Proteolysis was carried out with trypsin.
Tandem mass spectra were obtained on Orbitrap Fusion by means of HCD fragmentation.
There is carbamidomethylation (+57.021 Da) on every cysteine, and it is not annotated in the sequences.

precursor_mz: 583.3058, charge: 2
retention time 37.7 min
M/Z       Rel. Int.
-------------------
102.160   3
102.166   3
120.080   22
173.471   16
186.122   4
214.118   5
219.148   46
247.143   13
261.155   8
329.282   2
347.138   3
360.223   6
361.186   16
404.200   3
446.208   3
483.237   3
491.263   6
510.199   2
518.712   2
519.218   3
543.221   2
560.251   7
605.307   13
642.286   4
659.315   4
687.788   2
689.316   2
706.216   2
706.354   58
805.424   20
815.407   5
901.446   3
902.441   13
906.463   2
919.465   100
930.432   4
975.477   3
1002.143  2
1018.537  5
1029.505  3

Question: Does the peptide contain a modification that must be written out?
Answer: No reportable modification.

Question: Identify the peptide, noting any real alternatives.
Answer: FVNVTNMVGGK
Est. probability: 0.99
Other possibilities: none

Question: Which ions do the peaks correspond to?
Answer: y3 (261.155); y4 (360.223); y5 (491.263); y6 (605.307); y7 (706.354); y8 (805.424); y9 (919.465); y10 (1018.537); b2 (247.143); b3 (361.186); y2-H2O (186.122); y9-H2O (901.446); y9-NH3 (902.441); a2 (219.148); internal VN (214.118); internal TNM (347.138); internal VTNM (446.208); imm(F) (120.080)

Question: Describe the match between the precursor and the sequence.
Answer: m/z (calc) = 583.3053; error = +0.8 ppm.

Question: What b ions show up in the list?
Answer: b2 and b3.

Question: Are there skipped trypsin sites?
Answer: Missed sites: 0.

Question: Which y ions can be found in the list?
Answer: y3, y4, y5, y6, y7, y8, y9 and y10.